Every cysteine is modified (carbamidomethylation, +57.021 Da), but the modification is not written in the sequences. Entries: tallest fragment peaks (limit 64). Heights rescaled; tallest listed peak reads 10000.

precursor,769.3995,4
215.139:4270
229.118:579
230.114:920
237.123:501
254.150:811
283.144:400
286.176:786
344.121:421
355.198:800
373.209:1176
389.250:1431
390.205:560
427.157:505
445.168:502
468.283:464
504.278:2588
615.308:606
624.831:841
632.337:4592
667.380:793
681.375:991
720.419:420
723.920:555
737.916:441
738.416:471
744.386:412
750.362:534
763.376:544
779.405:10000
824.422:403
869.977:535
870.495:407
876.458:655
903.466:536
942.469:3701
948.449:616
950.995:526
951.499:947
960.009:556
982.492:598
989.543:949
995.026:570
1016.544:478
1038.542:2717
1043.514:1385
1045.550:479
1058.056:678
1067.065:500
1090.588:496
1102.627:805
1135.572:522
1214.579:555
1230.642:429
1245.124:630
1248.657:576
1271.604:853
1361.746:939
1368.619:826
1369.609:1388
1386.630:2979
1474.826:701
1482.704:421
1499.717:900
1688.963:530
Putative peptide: TIASLTPHLDKGDILIDGGNTYFQDTIR, probability 0.90
Mods: none
Molecular formula: C136H216N36O45
Calculated monoisotopic mass: 3073.5720 Da
Mass error: -1.0 ppm
Explained intensity: 66%
Bond coverage: 13 of 27
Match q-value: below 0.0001
Peak labels: b2+ 215.139 | internal-LD 229.118 | b3+ 286.176 | internal-DGGN 344.121 | b4-H2O+ 355.198 | b4+ 373.209 | y3+ 389.250 | y6++ 390.205 | b5-H2O+ 468.283 | y4+ 504.278 | y5-NH3+ 615.308 | y5+ 632.337 | y13++ 750.362 | y6+ 779.405 | y7+ 942.469 | b19-NH3++ 950.995 | b19-NH3++ 13C 951.499 | b20++ 1016.544 | y8+ 1043.514 | b21-H2O++ 1058.056 | b21++ 1067.065 | y10+ 1214.579 | y11+ 1271.604 | y12-H2O+ 1368.619 | y12-NH3+ 1369.609 | y12+ 1386.630 | y13+ 1499.717 | b16+ 1688.963

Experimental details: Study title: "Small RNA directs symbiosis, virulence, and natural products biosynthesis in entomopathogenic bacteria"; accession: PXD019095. Material from Photorhabdus laumondii was analysed. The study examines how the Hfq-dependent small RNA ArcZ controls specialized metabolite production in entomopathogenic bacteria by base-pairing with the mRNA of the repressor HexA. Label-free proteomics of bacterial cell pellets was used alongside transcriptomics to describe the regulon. The proteins underwent trypsin digestion. Spectra from Q Exactive.